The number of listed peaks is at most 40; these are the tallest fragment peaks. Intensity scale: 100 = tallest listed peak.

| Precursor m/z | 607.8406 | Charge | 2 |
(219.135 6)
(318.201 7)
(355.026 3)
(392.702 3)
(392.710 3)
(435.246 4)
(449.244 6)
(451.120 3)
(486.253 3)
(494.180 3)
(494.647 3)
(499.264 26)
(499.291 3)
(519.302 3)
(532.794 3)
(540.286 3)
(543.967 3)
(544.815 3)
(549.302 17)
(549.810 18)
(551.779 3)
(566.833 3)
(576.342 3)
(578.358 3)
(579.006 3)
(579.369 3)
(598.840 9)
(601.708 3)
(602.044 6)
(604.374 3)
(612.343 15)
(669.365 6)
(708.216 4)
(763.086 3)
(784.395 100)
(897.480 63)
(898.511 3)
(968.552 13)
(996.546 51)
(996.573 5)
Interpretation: RDVQIGDIVTV [firm]
Intensity explained: 76% | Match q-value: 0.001 | Precursor neutral mass: 1213.667 Da | Residues the ladder does not order: R1-Q4
Fragment ions:
(219.135 6) y2
(318.201 7) y3
(355.026 3) ?
(392.702 3) b7^2+
(392.710 3) ?
(435.246 4) ?
(449.244 6) b8^2+
(451.120 3) ?
(486.253 3) ?
(494.180 3) ?
(494.647 3) ?
(499.264 26) b4
(499.291 3) ?
(519.302 3) ?
(532.794 3) ?
(540.286 3) ?
(543.967 3) ?
(544.815 3) ?
(549.302 17) b10^2+
(549.810 18) ?
(551.779 3) ?
(566.833 3) ?
(576.342 3) ?
(578.358 3) ?
(579.006 3) ?
(579.369 3) ?
(598.840 9) precursor-H2O^2+
(601.708 3) ?
(602.044 6) ?
(604.374 3) ?
(612.343 15) b5
(669.365 6) b6
(708.216 4) ?
(763.086 3) ?
(784.395 100) b7
(897.480 63) b8
(898.511 3) ?
(968.552 13) a9
(996.546 51) b9
(996.573 5) ?

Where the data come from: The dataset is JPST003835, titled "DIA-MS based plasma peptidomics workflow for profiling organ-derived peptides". Material from Mus musculus was analysed. Conditions of this sample: material: muscle; extract: endogenous peptide extract. These are peptides measured without any protease digest. MS instrument: timsTOF HT.